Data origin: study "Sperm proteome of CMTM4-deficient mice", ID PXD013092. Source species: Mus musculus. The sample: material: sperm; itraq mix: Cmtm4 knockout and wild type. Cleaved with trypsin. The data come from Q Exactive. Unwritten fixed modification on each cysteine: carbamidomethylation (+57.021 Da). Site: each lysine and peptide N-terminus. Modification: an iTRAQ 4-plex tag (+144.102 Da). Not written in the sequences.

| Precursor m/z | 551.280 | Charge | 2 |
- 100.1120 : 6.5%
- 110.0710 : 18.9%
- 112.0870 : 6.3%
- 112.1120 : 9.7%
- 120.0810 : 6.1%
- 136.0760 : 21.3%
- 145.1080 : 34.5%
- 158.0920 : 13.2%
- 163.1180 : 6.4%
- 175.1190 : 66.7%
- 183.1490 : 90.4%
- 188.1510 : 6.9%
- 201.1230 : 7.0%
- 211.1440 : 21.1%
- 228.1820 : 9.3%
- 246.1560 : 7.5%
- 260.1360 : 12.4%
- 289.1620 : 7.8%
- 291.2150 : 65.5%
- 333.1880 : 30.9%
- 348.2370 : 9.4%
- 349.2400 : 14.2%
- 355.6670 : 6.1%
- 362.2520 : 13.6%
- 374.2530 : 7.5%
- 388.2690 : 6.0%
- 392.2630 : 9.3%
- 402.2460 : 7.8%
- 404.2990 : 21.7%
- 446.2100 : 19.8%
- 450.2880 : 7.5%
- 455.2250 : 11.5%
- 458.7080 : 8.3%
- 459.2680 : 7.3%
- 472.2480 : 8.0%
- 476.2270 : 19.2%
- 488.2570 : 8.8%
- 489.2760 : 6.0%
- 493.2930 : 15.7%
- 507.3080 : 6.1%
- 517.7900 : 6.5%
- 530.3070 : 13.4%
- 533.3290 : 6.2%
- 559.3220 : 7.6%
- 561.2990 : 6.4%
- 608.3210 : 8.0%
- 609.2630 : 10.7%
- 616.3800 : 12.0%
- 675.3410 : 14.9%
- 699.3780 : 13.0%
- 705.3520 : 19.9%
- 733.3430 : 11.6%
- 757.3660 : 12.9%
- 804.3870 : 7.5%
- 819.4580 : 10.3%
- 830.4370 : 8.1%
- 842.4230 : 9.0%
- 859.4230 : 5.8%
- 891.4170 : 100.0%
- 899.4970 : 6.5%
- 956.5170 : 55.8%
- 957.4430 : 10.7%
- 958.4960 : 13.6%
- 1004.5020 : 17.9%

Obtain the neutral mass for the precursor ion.
1100.545 Da, from (m/z − 1.00728) × 2.

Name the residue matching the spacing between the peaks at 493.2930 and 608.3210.
The two peaks differ by 115.0280; this matches aspartate (D), residue mass 115.0269.

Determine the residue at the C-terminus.
Lysine (K).

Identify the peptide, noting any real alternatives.
DAYDMAK
ID confidence: 99%

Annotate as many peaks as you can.
291.22 [y1]; 145.11 [intact tag]; 136.08 [imm. Y]; 476.23 [b3-H2O]; 493.29 [y3]; 362.25 [y2]; 260.14 [b1]; 609.26 [b4]; 842.42 [y6]; 608.32 [y4]